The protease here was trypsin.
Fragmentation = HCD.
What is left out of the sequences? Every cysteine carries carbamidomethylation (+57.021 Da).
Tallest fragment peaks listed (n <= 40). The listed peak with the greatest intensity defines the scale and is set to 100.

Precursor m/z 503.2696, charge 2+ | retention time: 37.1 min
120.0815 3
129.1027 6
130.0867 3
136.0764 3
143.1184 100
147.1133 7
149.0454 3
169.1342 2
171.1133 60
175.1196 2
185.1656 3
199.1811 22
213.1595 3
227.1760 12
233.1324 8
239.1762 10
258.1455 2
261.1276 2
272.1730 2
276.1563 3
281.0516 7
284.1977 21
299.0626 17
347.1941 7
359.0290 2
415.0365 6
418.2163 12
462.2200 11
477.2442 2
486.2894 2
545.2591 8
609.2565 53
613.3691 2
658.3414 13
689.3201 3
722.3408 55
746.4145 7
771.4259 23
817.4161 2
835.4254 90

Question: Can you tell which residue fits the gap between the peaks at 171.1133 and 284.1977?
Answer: Spacing 113.0844 -> leucine or isoleucine (L/I), residue mass 113.0841.

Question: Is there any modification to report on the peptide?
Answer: Yes. To report: oxidation on M5.

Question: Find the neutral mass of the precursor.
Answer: 1004.525 Da; that is (m/z − 1.00728) times 2.

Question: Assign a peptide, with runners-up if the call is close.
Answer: {"AVLLM(ox)DAEK": "firm, 99%"}

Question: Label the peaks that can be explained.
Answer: 129.1027 y1-H2O, 130.0867 y1-NH3, 143.1184 a2, 147.1133 y1, 171.1133 b2, 185.1656 internal-VL-CO, 199.1811 internal-LL-CO, 213.1595 internal-VL, 227.1760 internal-LL, 233.1324 internal-LM(ox)-CO, 258.1455 y2-H2O, 261.1276 internal-LM(ox), 276.1563 y2, 284.1977 b3, 347.1941 y3, 418.2163 y7^2, 462.2200 y4, 545.2591 y5-CH4SO, 609.2565 y5, 658.3414 y6-CH4SO, 722.3408 y6, 771.4259 y7-CH4SO, 817.4161 y7-H2O, 835.4254 y7

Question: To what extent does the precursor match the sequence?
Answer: The calculated value is m/z 503.2679, and the resulting error is +3.4 ppm.